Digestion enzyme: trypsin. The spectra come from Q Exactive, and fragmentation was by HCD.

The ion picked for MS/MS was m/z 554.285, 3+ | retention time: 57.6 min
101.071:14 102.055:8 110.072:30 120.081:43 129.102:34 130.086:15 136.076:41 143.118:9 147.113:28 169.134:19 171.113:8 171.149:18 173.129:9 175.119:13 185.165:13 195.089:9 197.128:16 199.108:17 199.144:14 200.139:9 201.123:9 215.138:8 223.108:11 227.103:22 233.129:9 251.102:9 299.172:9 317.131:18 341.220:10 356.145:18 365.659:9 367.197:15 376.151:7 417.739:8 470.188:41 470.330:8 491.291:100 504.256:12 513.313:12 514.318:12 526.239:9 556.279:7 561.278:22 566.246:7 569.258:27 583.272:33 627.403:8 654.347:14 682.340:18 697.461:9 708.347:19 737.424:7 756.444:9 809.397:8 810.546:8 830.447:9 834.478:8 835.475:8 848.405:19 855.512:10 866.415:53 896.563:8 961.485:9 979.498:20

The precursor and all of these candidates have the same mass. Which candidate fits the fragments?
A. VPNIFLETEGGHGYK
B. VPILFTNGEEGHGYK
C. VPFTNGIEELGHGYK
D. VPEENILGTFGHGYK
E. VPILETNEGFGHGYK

Best fit: D
In terms of matched b and y ions, the counts are 6 for A, 5 for B, 5 for C, 11 for D and 6 for E.

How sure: 99%
Interpreted peaks:
| m/z | ion |
|---|---|
| 102.055 | imm. E |
| 110.072 | imm. H |
| 120.081 | imm. F |
| 129.102 | y_1-H2O+ |
| 130.086 | y_1-NH3+ |
| 136.076 | imm. Y |
| 147.113 | y_1+ |
| 169.134 | a_2+ |
| 197.128 | b_2+ |
| 341.220 | NIL internal |
| 356.145 | PEE internal |
| 367.197 | y_3+ |
| 470.188 | PEEN internal |
| 504.256 | y_4+ |
| 561.278 | y_5+ |
| 569.258 | b_5+ |
| 583.272 | PEENI internal |
| 654.347 | a_6+ |
| 682.340 | b_6+ |
| 708.347 | y_6+ |
| 809.397 | y_7+ |
| 848.405 | y_8-H2O+ |
| 866.415 | y_8+ |
| 961.485 | y_9-H2O+ |
| 979.498 | y_9+ |